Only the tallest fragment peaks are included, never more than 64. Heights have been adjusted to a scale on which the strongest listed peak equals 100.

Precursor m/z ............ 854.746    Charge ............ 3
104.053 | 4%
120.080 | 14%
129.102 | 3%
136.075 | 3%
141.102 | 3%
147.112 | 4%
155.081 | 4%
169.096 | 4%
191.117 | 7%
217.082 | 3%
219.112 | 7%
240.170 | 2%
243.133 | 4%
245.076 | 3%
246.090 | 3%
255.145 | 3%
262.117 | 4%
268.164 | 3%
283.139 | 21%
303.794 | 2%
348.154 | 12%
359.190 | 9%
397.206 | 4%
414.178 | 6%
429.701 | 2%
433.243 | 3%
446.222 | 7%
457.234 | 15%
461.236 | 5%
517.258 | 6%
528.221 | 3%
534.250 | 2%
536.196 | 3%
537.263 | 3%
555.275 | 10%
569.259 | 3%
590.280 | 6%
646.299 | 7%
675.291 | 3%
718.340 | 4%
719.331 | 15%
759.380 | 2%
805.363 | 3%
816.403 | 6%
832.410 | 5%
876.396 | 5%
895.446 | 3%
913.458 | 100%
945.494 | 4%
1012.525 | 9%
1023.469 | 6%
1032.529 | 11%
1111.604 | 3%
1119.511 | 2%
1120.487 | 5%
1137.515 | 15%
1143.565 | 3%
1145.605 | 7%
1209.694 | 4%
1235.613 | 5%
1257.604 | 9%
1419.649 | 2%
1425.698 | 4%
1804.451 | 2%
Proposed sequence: FAEIEQSAFNPANMVPGIEASPDK [almost certain, 99%]
Modifications: none
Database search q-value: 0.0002
Neutral mass: 2561.216 Da
Cleavage: one end was not made by the enzyme
Interpreted peaks: y1 at 147.112, y3 at 359.190, y4 at 446.222, y5 at 517.258, y6 at 646.299, y7 at 759.380, y8 at 816.403, y9 at 913.458, y9(2+) at 457.234, y10 at 1012.525, y11 at 1143.565, y12 at 1257.604, y14 at 1425.698, b2 at 219.112, b3 at 348.154, b4 at 461.236, b5 at 590.280, b6 at 718.340, b7 at 805.363, b8 at 876.396, b9 at 1023.469, b10 at 1137.515, b13 at 1419.649, y1-H2O at 129.102, y9-H2O at 895.446, b10-H2O at 1119.511, b10-NH3 at 1120.487, a2 at 191.117, a4 at 433.243, internal-PA-CO at 141.102, internal-PG at 155.081, internal-PA at 169.096, internal-EI at 243.133, internal-NM at 246.090, internal-FN at 262.117, internal-PGI at 268.164, internal-NPA at 283.139, internal-PGIE at 397.206, internal-PANM at 414.178, internal-PGIEAS at 555.275, imm M at 104.053, imm F at 120.080

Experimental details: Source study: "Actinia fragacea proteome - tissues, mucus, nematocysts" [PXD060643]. Sample organism: Actinia fragacea. Experimental condition: extract: SDT buffer protein extract, trypsin digest. Protease for the digest: trypsin. Acquisition instrument: Q Exactive HF.